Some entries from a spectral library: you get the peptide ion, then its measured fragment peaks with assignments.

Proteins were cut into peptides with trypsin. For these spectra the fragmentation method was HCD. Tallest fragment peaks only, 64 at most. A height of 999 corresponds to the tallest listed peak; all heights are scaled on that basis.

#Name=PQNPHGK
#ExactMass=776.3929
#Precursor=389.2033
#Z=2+
#mz	Height	Ion
129.102	999	y1-H2O
130.087	304	y1-NH3
133.061	93
136.076	139
137.035	64
139.695	62
141.066	143
147.113	852	y1
159.077	99
167.055	57
167.082	280
175.119	224
189.088	133
198.124	109	a2
204.135	255	y2
215.086	61
215.139	218
223.063	155
226.118	205	b2
227.068	71
235.121	69
240.135	127
243.134	187
244.093	102
258.145	349
271.656	71
273.643	76
276.155	322
280.661	165
286.800	58
340.165	92	b3
341.192	286	y3
371.686	192
381.160	122
391.186	78
432.219	113
433.211	62
438.246	202	y4
457.291	63
486.163	126
489.246	57
520.226	150
552.286	164	y5
560.312	186
662.336	102
663.321	216	y6-NH3
673.367	65
680.352	171	y6
681.331	77
Confidence: 0.99

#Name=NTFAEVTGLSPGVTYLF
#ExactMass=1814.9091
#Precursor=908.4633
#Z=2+
#mz	Height	Ion
120.081	999	imm(F)
129.066	100
129.102	361
130.086	140
136.076	937	imm(Y)
143.118	105
147.114	183
155.082	169
157.134	255
159.093	122
169.134	170
175.119	255
183.113	101
185.129	140
197.129	126
198.087	119	b2-H2O
200.140	109
201.087	110
201.124	175
215.139	175
216.098	184	b2
228.135	125
229.118	116
233.166	97
237.125	129
242.150	107
243.133	119
245.077	131
249.160	198
254.150	265	internal PGV
265.119	237
268.168	92
277.156	122
279.171	243	y2
337.190	281
348.156	102	internal FAE
355.199	155	internal GLSP
363.168	173	b3
378.204	102	internal TYL
434.204	94	b4
442.230	109	y3
518.265	108	internal PGVTY
563.247	191	b5
587.280	91
605.300	94
662.318	180	b6
700.353	101
729.364	91
796.421	227	y7
883.467	98	y8
915.466	97	b9-H2O
916.447	106	b9-NH3
933.481	112	b9
1002.501	136	b10-H2O
1003.510	152	b10-H2O 13C
1004.531	110
1005.544	117
1011.523	123
1020.502	159	b10
1067.552	162
1151.612	128
1282.655	91
1451.768	98
1452.754	109
Confidence: 0.99